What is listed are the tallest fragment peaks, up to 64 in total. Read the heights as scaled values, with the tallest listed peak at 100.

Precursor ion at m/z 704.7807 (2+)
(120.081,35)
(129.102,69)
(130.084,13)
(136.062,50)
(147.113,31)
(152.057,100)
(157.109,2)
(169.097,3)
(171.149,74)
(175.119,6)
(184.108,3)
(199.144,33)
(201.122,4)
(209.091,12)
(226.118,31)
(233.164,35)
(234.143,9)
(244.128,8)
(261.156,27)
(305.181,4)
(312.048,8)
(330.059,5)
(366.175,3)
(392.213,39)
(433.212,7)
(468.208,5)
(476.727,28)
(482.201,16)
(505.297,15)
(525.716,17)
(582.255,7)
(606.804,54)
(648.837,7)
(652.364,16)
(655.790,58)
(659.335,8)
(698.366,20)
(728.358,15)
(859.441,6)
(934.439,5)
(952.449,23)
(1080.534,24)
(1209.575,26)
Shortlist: no confident match

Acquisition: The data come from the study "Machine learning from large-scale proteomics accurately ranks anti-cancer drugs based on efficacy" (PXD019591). The sample under study is from Homo sapiens. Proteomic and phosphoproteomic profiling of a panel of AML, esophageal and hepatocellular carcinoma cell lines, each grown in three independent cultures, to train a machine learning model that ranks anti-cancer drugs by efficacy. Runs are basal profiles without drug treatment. The sample: material: cancer cell line. The sample was digested using trypsin. The instrument used was Q Exactive Plus.